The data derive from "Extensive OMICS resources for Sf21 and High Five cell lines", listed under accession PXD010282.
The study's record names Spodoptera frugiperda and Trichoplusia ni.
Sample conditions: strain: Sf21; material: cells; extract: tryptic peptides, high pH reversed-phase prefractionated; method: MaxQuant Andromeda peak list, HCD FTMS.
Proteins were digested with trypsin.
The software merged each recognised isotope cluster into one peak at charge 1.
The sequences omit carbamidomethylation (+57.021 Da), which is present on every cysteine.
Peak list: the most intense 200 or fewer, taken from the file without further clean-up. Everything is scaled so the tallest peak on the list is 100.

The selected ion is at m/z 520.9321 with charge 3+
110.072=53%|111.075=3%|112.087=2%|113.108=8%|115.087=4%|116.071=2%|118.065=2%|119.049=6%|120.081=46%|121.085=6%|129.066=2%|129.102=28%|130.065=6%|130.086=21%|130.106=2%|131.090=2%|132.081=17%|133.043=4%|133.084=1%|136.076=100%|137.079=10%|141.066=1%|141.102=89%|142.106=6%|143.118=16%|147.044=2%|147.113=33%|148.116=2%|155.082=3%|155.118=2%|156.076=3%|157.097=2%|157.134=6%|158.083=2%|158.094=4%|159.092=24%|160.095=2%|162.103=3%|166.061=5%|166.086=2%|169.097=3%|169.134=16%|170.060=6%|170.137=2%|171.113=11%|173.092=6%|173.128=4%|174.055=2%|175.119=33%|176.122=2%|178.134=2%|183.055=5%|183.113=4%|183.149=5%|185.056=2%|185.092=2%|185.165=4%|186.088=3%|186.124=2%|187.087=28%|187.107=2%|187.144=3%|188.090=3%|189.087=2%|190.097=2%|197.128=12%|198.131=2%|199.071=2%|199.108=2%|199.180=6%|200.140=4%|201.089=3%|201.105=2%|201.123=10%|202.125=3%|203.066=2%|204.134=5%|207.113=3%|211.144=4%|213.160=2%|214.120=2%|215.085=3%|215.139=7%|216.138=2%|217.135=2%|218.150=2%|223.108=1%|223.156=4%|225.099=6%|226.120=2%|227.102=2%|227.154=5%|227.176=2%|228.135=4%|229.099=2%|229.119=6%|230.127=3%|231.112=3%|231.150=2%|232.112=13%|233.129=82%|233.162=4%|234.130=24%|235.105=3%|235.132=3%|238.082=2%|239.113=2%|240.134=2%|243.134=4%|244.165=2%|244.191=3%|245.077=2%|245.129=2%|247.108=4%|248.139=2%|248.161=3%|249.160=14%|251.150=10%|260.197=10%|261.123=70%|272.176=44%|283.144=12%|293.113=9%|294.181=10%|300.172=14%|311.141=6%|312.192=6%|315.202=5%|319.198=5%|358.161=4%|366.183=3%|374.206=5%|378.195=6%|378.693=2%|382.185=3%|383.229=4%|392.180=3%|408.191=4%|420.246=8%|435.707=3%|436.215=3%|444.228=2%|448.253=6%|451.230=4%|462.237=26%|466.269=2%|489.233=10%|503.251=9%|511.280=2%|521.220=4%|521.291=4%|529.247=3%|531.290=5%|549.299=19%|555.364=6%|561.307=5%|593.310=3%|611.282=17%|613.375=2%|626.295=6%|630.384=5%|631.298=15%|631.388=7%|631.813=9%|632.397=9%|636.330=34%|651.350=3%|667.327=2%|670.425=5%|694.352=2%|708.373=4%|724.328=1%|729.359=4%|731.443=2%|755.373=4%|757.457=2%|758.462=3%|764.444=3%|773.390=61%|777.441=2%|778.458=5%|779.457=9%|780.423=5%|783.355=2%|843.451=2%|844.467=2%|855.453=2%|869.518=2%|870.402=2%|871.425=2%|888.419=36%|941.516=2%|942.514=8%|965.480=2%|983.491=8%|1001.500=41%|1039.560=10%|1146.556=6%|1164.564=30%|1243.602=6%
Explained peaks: 175.12 (y1) | 448.25 (y4) | 549.30 (y5) | 636.33 (y6) | 773.39 (y7) | 888.42 (y8) | 1001.50 (y9) | 1164.56 (y10) | 300.17 (b2) | 158.09 (y1-NH3) | 531.29 (y5-H2O) | 755.37 (y7-H2O) | 378.20 (y7-H2O²⁺) | 870.40 (y8-H2O) | 435.71 (y8-H2O²⁺) | 983.49 (y9-H2O) | 1146.56 (y10-H2O) | 1243.60 (y11-H2O) | 272.18 (a2) | 374.21 (internal PYL) | 392.18 (internal YLD) | 489.23 (internal PYLD) | 626.30 (internal PYLDH) | 110.07 (immonium H) | 112.09 (immonium R-NH3) | 136.08 (immonium Y) | 159.09 (immonium W) | 111.08 (immonium H isotope) | 137.08 (immonium Y isotope) | 160.10 (immonium W isotope) | 176.12 (y1 isotope) | 378.69 (y7-H2O²⁺ isotope)
Peptide call: LWPYLDHSTSSVR, 0.98
Mods: none; Calculated mass: 1559.7732 Da; Cleavages seen: 9 of 12; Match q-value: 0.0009; Residues the ladder does not order: L1-W2, S10-V12